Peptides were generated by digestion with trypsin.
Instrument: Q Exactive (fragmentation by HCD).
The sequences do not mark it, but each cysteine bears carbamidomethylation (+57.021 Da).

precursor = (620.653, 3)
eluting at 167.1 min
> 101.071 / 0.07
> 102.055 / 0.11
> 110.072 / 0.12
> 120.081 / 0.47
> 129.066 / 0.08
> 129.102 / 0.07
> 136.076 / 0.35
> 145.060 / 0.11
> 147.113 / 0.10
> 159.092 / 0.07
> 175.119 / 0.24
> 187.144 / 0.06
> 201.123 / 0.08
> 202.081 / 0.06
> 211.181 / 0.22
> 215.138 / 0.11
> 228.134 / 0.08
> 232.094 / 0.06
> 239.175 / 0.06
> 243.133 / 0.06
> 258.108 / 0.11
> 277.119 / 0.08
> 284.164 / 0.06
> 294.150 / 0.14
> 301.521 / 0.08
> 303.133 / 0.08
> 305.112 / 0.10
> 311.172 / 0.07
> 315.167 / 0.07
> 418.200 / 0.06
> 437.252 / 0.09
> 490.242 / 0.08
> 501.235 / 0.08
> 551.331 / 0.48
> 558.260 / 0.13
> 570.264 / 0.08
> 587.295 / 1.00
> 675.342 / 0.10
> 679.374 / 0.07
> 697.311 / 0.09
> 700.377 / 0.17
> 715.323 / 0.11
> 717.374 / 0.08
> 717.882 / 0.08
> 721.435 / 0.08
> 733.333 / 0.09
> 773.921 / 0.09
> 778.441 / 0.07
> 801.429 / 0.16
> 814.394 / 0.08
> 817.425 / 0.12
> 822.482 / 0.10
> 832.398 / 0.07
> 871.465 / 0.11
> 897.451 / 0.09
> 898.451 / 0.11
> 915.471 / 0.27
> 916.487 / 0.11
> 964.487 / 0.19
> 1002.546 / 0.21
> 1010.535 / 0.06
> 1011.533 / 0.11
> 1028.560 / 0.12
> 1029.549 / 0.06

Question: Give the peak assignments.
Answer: y4+ (587.295), y7+ (915.471), y1+ (175.119), y5+ (700.377), y6+ (801.429), y4++ (294.150), y8+ (1028.560), b8-H2O+ (715.323), imm. E (102.055), b2+ (145.060), y7-NH3+ (898.451), y8-NH3+ (1011.533), b8+ (733.333), y7-H2O+ (897.451), y4-NH3+ (570.264), b4+ (303.133), y3+ (490.242), b9-H2O+ (814.394), imm. W (159.092), b9+ (832.398), y8-H2O+ (1010.535), b3+ (232.094)

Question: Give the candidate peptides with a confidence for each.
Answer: SGSAESTLVLNTLPWER [0.99]

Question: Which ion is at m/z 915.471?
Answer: At m/z 915.471: y7+, corresponding to the last 7 residues (NTLPWER), charge 1+.

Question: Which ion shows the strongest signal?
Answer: mz=587.295; ion=y4+; description=the last 4 residues (PWER), charge 1+

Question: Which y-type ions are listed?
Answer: y1, y3, y4, y5, y6, y7 and y8.